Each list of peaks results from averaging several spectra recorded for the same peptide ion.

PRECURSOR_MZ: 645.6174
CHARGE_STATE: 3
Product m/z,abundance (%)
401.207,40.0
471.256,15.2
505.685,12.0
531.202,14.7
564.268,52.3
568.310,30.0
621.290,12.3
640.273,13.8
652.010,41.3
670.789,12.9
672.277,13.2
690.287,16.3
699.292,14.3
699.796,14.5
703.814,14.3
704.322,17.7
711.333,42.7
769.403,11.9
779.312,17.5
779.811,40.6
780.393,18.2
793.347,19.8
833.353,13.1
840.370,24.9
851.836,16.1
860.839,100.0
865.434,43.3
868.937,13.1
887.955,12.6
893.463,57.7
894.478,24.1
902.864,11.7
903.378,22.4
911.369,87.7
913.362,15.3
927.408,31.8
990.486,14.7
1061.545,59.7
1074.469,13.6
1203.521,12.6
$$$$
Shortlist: {"ITYC[Carbamidomethyl]GHEFSEFYPER": "almost certain"}
Mods: carbamidomethylation on C4 | Formula: C88H119N21O27S | Theoretical neutral mass: 1933.8305 Da | Residues whose order the peaks leave open: P13-R15
Ions assigned: 401.207 -> y3 | 564.268 -> y4 | 670.789 -> y10²⁺ | 690.287 -> y11-H2O²⁺ | 699.292 -> y11²⁺ | 699.796 -> y11²⁺ isotope | 711.333 -> y5 | 779.312 -> y12²⁺ | 840.370 -> y6 | 851.836 -> y13-H2O²⁺ | 860.839 -> y13²⁺ | 902.864 -> y14-NH3²⁺ | 903.378 -> y14-NH3²⁺ isotope | 911.369 -> y14²⁺ | 927.408 -> y7 | 1074.469 -> y8 | 1203.521 -> y9

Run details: organism=Zea mays. Spectra were acquired by CID fragmentation.